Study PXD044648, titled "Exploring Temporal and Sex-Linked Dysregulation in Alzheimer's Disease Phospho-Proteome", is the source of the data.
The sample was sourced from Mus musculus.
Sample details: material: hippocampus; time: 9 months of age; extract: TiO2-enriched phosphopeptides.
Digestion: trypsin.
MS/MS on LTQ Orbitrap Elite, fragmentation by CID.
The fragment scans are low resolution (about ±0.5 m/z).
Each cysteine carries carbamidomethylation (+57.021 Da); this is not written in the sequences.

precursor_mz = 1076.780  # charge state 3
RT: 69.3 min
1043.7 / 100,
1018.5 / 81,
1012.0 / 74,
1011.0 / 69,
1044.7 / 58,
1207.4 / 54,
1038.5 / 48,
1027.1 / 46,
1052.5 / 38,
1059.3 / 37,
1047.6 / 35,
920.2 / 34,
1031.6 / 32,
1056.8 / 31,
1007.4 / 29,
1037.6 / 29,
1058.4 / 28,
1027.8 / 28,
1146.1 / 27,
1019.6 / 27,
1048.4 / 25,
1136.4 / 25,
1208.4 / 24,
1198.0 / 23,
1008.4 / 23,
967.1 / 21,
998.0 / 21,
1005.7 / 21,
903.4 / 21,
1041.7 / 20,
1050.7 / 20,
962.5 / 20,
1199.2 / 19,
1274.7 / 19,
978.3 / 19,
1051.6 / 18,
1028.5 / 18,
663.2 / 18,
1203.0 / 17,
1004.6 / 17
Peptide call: S(+79.97)APDGGDEETQEQLQDQIAESGSIEEEEK - 85%; SAPDGGDEET(+79.97)QEQLQDQIAESGSIEEEEK - 5%
Chemical formula: C126H199N34O63P
Calculated mass: 3227.3151 Da
Protein match: WD repeat and FYVE domain-containing protein 3 (Wdfy3, Q6VNB8)
Observed mass: 3227.318 Da
Annotation, assuming the first:
* 1207.4 = y11
* 920.2 = y8
* 1031.6 = y18++
* 1007.4 = y9
* 1146.1 = y20++ or b21-H2O++
* 1136.4 = y10
* 1208.4 = y11 isotope
* 1008.4 = y9 isotope
* 967.1 = y17++
* 998.0 = b19-H3PO4++
* 903.4 = y16++ or y8-NH3
* 962.5 = b18-H3PO4++
* 663.2 = y5